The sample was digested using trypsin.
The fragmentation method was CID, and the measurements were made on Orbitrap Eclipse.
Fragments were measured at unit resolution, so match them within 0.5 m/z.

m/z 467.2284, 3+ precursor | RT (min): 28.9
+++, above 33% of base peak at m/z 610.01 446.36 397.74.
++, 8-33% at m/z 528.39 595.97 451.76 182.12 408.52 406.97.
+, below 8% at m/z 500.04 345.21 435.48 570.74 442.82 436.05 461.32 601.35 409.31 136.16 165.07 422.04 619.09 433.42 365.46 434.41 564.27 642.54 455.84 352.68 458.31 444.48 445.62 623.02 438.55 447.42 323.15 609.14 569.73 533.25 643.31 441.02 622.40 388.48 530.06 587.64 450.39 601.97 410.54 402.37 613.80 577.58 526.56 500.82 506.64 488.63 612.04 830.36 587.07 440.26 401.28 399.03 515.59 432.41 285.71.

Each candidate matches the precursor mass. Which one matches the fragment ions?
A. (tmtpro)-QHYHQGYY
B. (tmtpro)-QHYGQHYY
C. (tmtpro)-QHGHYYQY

A

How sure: very strong, 98%
Fragment ions:
136.16: immonium Y
182.12: y1
345.21: y2
406.97: b7+++ or y6-H2O++
433.42: b1
436.05: b4++
500.04: b5++
528.39: b6++
610.01: b7++